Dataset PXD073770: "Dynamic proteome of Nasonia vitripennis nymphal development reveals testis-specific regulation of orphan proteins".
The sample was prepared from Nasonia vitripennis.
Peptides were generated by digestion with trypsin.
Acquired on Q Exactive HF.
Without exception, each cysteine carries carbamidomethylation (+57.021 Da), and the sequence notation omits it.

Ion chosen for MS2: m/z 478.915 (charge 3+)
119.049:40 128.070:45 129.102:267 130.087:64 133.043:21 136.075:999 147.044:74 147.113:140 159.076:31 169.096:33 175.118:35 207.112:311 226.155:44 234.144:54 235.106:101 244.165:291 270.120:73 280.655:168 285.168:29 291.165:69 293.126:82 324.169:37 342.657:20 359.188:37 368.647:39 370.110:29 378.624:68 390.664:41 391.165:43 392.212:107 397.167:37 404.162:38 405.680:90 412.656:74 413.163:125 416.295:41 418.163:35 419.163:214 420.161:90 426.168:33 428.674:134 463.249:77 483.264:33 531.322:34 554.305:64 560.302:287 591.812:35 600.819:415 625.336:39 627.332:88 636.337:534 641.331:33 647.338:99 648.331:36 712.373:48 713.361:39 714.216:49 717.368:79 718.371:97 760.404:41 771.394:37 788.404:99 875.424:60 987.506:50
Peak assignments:
129.102 → y1-H2O
130.087 → y1-NH3
136.075 → Y immonium
147.113 → y1
159.076 → AS internal
169.096 → PA internal
207.112 → a2
234.144 → y2
235.106 → b2
280.655 → y6(2+)
285.168 → AGR internal
291.165 → y3
324.169 → y7(2+)
359.188 → b7(2+)
392.212 → y4
463.249 → y5
560.302 → y6
591.812 → y13-H2O(2+)
600.819 → y13(2+)
627.332 → y14-H2O(2+)
636.337 → y14(2+)
647.338 → y7
717.368 → b7
718.371 → y8
760.404 → a8
771.394 → y9-H2O
788.404 → b8
875.424 → b9
987.506 → y11
Leading candidate: YAGRPTAASPATGSK
Confidence in the match: 0.99
Monoisotopic mass: 1433.7263 Da; Share of listed intensity explained: 67%; Backbone bonds with an ion: 11 of 14; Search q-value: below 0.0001; Observed mass: 1433.723 Da; Order taken from the database: G3-R4, P5-A7